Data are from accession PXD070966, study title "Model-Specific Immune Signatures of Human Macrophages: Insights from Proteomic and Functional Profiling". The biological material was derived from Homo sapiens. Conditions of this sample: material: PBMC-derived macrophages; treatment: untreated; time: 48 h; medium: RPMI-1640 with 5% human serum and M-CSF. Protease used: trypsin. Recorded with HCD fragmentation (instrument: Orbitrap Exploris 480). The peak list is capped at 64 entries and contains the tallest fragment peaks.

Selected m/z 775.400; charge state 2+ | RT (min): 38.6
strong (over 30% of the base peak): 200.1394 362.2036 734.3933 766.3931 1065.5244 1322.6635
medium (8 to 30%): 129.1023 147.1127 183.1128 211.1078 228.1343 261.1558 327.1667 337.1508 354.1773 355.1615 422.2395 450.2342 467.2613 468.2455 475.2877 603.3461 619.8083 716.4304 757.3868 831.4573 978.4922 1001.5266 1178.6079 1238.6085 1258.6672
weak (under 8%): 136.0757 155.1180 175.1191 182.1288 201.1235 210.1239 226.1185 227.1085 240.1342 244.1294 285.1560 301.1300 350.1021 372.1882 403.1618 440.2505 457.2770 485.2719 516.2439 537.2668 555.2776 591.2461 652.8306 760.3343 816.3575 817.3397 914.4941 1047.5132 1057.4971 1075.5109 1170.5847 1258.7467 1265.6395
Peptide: QVGSISM[+15.9949]DLQLTNK (99%)
Modified residues: oxidation on M7; Elemental formula: C64H112N18O24S; Monoisotopic mass: 1548.7818 Da; Backbone bonds with an ion: 12 of 13; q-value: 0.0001; Taxon: Homo sapiens
Annotation: 129.10 = y1-H2O, 147.11 = y1, 183.11 = int(SI-H2O), 200.14 = a2, 201.12 = int(SI), 210.12 = b2-H2O, 211.11 = b2-NH3, 228.13 = b2, 244.13 = y2-NH3, 261.16 = y2, 285.16 = b3, 350.10 = int(SM[+15.9949]D), 354.18 = b4-H2O, 355.16 = b4-NH3, 362.20 = y3, 372.19 = b4, 457.28 = y4-H2O, 467.26 = b5-H2O, 468.25 = b5-NH3, 475.29 = y4, 485.27 = b5, 555.28 = b6-NH3, 603.35 = y5, 652.83 = y12-H2O++, 716.43 = y6, 766.39 = precursor-H2O++, 816.36 = b8-H2O, 817.34 = b8-NH3, 831.46 = y7, 914.49 = y8-CH4SO, 978.49 = y8, 1001.53 = y9-CH4SO, 1047.51 = y9-H2O, 1057.50 = b10-H2O, 1065.52 = y9, 1075.51 = b10, 1170.58 = b11-H2O, 1178.61 = y10, 1258.67 = y12-CH4SO, 1265.64 = y11, 1322.66 = y12